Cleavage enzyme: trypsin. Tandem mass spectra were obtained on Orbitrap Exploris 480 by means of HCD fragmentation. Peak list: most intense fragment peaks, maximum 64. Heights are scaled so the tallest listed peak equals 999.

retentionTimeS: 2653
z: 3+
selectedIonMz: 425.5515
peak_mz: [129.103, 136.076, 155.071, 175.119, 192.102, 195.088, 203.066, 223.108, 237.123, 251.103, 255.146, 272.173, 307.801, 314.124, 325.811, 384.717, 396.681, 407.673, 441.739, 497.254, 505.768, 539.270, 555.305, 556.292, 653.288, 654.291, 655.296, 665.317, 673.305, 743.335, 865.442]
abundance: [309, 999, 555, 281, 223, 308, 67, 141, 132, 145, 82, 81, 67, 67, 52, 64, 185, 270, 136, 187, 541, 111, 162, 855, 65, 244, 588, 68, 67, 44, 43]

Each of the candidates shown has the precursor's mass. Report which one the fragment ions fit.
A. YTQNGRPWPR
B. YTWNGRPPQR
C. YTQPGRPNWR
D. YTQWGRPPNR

YTQNGRPWPR, labeled A.

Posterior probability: 99%
Peak identities: 136.076: immonium Y; 175.119: y1; 237.123: a2; 255.146: y2-NH3; 272.173: y2; 384.717: y6++; 441.739: y7++; 497.254: y8-NH3++; 505.768: y8++; 555.305: y4; 556.292: y9++; 865.442: y7-NH3